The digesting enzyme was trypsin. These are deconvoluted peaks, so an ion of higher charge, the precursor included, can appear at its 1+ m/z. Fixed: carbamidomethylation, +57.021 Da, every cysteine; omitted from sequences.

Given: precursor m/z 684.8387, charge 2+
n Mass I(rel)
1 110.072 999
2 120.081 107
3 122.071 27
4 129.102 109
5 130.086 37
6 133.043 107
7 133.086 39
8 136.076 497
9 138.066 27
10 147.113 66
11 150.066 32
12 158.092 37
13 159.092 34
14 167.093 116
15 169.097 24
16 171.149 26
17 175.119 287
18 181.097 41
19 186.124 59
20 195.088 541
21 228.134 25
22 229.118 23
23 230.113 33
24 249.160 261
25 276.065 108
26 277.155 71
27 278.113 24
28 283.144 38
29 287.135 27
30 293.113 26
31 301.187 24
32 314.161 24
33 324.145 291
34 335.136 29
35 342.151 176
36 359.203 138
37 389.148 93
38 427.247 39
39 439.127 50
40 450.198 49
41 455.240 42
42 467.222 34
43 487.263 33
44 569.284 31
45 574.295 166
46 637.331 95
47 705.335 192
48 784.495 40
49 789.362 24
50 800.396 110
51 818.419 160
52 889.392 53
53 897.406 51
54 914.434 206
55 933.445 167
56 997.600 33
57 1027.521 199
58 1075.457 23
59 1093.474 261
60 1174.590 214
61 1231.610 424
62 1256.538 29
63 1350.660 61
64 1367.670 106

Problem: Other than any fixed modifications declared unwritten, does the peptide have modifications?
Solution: No reportable modification.

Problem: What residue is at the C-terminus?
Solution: R, that is, arginine.

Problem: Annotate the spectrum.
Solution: 175.119 = y1+, 467.222 = y3+, 637.331 = y5+, 800.396 = y6+, 914.434 = y7+, 1027.521 = y8+, 1174.590 = y9+, 1231.610 = y10+, 195.088 = b2+, 455.240 = b4+, 569.284 = b5+, 789.362 = b7+, 158.092 = y1-NH3+, 287.135 = y2-NH3+, 450.198 = y3-NH3+, 897.406 = y7-NH3+, 324.145 = b3-H2O+, 167.093 = a2+, 314.161 = a3+, 427.247 = a4+, 228.134 = int. IN, 249.160 = int. IY-CO, 277.155 = int. IY, 278.113 = int. NY, 293.113 = int. YE, 335.136 = int. NYG, 110.072 = H immonium, 120.081 = F immonium, 136.076 = Y immonium

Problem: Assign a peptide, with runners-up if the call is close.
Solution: HGFINYGIYER (99%)